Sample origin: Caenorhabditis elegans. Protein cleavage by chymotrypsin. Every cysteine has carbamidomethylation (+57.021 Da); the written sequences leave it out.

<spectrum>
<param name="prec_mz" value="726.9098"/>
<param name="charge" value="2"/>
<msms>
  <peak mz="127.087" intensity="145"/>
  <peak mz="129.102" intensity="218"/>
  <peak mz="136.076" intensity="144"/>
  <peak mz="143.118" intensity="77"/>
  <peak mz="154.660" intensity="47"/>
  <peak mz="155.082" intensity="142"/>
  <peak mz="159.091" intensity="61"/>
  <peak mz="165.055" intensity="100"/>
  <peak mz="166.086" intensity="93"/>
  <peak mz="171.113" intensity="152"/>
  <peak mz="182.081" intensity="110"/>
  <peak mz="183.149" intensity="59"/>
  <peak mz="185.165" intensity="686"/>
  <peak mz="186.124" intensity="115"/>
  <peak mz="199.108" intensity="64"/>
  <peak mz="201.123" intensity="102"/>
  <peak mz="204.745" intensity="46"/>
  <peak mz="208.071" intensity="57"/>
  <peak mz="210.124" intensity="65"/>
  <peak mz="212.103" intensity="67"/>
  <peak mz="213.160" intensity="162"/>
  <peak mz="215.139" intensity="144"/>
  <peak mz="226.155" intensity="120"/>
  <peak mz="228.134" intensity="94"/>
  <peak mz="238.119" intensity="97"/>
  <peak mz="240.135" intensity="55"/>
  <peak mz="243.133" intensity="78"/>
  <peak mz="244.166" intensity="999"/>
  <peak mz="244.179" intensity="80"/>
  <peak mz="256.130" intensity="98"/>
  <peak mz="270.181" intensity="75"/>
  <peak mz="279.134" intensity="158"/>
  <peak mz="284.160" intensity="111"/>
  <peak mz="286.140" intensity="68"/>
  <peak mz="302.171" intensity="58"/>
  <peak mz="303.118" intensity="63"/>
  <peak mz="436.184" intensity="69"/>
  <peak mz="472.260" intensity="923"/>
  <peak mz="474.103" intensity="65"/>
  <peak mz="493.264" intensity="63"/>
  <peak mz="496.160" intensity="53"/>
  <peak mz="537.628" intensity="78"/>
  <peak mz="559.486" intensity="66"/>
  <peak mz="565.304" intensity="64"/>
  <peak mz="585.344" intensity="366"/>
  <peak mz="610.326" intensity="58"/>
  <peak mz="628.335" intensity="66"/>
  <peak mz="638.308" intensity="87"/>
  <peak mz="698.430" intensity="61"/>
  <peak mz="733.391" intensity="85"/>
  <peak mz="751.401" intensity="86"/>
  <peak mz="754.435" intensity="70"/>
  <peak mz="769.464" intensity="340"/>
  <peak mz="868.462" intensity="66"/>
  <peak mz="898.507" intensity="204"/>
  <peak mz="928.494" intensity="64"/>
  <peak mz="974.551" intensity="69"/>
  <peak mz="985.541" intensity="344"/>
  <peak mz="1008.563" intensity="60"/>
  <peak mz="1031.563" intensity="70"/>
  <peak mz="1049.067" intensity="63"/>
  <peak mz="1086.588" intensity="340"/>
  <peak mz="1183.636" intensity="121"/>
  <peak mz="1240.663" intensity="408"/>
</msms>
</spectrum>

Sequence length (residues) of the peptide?
Its length is 14 residues.

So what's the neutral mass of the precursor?
1451.805 Da, found by subtracting 1.00728 from the m/z and multiplying the difference by 2.

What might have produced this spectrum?
IVGPTSEALLPMPK, probability 0.99

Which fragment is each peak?
127.087 GP-CO internal | 129.102 y1-H2O | 155.082 GP internal | 171.113 PT-CO internal | 185.165 a2 | 199.108 PT internal | 213.160 b2 | 226.155 y2-H2O | 238.119 GPT-H2O internal | 244.166 y2 | 256.130 GPT internal | 270.181 b3 | 286.140 PTS internal | 472.260 y4 | 585.344 y5 | 698.430 y6 | 769.464 y7 | 898.507 y8 | 985.541 y9 | 1086.588 y10 | 1183.636 y11 | 1240.663 y12

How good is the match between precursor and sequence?
The theoretical value, m/z 726.9102, yields a relative error of -0.5 ppm.